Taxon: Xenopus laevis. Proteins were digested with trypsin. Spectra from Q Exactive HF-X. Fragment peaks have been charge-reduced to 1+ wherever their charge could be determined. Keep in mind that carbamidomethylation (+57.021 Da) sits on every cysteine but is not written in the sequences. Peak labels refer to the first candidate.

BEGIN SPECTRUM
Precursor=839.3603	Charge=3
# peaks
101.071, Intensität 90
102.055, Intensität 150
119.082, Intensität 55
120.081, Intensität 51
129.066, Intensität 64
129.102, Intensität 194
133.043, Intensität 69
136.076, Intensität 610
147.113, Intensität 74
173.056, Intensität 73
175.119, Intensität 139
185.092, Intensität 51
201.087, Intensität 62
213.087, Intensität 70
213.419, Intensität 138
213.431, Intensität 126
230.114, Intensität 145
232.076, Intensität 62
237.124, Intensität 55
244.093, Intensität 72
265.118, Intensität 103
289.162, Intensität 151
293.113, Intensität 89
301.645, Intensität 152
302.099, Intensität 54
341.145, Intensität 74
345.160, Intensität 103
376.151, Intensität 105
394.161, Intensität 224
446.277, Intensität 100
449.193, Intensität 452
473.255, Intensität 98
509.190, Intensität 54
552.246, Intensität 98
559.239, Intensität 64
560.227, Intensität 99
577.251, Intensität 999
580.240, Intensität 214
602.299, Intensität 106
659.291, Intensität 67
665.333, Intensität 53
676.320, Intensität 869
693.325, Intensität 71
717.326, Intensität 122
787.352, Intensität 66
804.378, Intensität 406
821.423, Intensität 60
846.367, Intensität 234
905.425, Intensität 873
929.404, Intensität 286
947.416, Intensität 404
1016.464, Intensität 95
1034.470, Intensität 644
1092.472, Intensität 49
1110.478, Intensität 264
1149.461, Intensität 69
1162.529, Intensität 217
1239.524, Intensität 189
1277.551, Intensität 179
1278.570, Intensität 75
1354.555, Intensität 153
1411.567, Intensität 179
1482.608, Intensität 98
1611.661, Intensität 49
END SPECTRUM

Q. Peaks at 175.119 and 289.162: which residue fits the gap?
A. The gap equals 114.043 and corresponds to asparagine (N), which has a residue mass of 114.043.

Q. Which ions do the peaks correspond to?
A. y1+ +R (175.12), y2+ +N (289.16), y3+ +C (449.19), y4+ +Q (577.25), y5+ +V (676.32), y6+ +Q (804.38), y7+ +T (905.43), y8+ +E (1034.47), y10+ +GA (1162.53), y11+ +D (1277.55), b4+ (473.26), b5+ +E (602.30), b6+ +D (717.33), b7+ +E (846.37), b8+ +T (947.42), b9+ +Y (1110.48), b10+ +E (1239.52), b11+ +D (1354.56), b12+ +G (1411.57), b13+ +A (1482.61), b14+ +E (1611.66), y4-H2O+ (559.24), y4-NH3+ (560.23), y5-NH3+ (659.29), y6-NH3+ (787.35), y8-H2O+ (1016.46), b8-H2O+ (929.40), b9-H2O+ (1092.47), internal GA (129.07), internal DG (173.06), internal AE (201.09), internal TQ (230.11), internal CA (232.08), internal TY-CO (237.12), internal DGA (244.09), internal TY (265.12), internal YE (293.11), internal EDG (302.10), internal CAL (345.16), internal ETY-H2O (376.15), internal ETY (394.16), internal DETY (509.19), immonium Q (101.07), immonium E (102.06), immonium C(cam) (133.04), immonium Y (136.08)

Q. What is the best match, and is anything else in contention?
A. KCALEDETYEDGAETQVQCNR - very strong, 99%

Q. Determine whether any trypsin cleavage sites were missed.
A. 1 missed, following K1.

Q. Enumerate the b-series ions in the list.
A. b4, b5, b6, b7, b8, b9, b10, b11, b12, b13 and b14.

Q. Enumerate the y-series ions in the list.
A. y1, y2, y3, y4, y5, y6, y7, y8, y10 and y11.

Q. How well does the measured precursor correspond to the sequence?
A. The m/z calculates to 839.3603, so the error is 0.0 ppm.